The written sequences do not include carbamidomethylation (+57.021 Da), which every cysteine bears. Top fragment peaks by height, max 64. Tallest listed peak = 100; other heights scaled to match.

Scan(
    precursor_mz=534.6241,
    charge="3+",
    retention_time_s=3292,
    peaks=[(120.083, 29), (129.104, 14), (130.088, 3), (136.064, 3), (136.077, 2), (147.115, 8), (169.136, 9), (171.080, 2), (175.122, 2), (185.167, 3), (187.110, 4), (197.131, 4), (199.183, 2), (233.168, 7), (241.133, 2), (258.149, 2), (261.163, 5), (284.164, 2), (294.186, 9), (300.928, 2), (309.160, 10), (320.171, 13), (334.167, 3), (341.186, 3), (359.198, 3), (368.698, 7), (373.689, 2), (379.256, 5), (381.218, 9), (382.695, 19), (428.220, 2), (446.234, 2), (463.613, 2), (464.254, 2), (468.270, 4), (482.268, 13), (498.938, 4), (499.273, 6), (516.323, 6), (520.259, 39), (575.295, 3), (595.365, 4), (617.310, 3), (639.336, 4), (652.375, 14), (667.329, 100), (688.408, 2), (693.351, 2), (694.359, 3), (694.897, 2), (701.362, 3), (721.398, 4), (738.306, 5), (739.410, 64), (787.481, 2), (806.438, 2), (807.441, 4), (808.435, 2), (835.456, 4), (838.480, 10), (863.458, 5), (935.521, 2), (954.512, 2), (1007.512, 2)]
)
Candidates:
1. TRFDFPVSGLTSFK | 99%
Modifications: none; Formula: C75H112N18O21; Monoisotopic mass: 1600.8249 Da; Error: +15.9 ppm; Matched intensity: 75%; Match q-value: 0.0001; Protein: Trehalose operon repressor (treR, A0A1D2K5J6); Measured neutral mass: 1600.850 Da
Ions assigned: 120.083 immonium F, 129.104 y1-H2O, 130.088 y1-NH3, 147.115 y1, 169.136 internal PV-CO, 187.110 internal VS, 197.131 internal PV, 241.133 b2-NH3, 258.149 internal SGL, 284.164 internal PVS, 294.186 y2, 334.167 b5^2+, 341.186 internal PVSG, 359.198 internal SGLT, 373.689 b6-H2O^2+, 381.218 y3, 382.695 b6^2+, 464.254 y4-H2O, 468.270 y9^2+, 482.268 y4, 520.259 b4, 639.336 a5, 652.375 y6, 667.329 b5, 721.398 y7-H2O, 739.410 y7, 835.456 a7, 838.480 y8, 863.458 b7, 1007.512 b9

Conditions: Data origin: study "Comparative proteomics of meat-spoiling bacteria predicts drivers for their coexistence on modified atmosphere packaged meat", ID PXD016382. Recorded for this sample: material: bacterial cells; medium: meat simulation medium; time: exponential growth phase. Proteins were digested with trypsin. Fragment spectra were generated by HCD and measured on Q Exactive HF-X.